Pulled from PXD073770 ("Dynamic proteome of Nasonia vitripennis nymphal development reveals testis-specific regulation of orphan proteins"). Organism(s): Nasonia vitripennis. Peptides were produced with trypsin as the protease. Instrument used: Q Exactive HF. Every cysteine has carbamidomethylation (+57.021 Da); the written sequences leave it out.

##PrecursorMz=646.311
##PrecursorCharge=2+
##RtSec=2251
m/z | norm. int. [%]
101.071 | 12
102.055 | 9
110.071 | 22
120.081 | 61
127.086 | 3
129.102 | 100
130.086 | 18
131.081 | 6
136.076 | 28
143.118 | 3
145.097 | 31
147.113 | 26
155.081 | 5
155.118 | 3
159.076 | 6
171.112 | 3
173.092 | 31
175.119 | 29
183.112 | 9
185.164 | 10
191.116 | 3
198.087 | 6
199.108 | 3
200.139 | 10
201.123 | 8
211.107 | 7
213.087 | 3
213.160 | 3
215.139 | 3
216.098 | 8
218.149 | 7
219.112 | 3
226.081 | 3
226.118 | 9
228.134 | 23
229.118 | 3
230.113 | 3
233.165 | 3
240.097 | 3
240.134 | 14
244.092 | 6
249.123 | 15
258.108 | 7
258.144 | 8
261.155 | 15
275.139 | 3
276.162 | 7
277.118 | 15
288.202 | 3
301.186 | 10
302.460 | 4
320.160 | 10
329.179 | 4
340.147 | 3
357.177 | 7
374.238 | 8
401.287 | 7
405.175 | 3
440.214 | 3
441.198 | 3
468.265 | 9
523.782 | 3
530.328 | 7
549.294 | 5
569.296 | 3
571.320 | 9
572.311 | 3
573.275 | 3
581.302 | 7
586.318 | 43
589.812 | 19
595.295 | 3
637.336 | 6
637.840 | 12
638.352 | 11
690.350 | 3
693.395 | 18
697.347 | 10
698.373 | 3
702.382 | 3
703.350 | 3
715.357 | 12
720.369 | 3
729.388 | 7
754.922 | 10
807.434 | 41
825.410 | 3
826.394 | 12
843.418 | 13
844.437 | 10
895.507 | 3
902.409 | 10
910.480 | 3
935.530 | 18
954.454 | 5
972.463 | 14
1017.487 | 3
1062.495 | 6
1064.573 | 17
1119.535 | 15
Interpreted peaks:
101.071,Imm-Q
102.055,Imm-E
120.081,Imm-F
129.102,y1-H2O
130.086,y1-NH3
145.097,a2
147.113,y1
155.081,b2-H2O
173.092,b2
261.155,y2
320.160,b3
374.238,y3
405.175,int FEQ
440.214,int PDLN
569.296,y5-NH3
586.318,y5
697.347,y6-H2O
715.357,y6
825.410,y7-H2O
826.394,y7-NH3
843.418,y7
954.454,y8-H2O
972.463,y8
1119.535,y9
Interpretation: TAFEQEPDLNK
Estimated probability: 99%
Formula: C56H86N14O21
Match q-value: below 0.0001
Species: Nasonia vitripennis
Residues whose order the peaks leave open: T1-A2, P7-D8
Another precursor seems to contribute: LNEKNYELLR, charge 2, m/z 646.35; its peaks: y1 175.119, b2 228.134, y2 288.202, b3 357.177, y3 401.287, y4 530.328, y5 693.395, y6 807.434, y7 935.530, y8 1064.573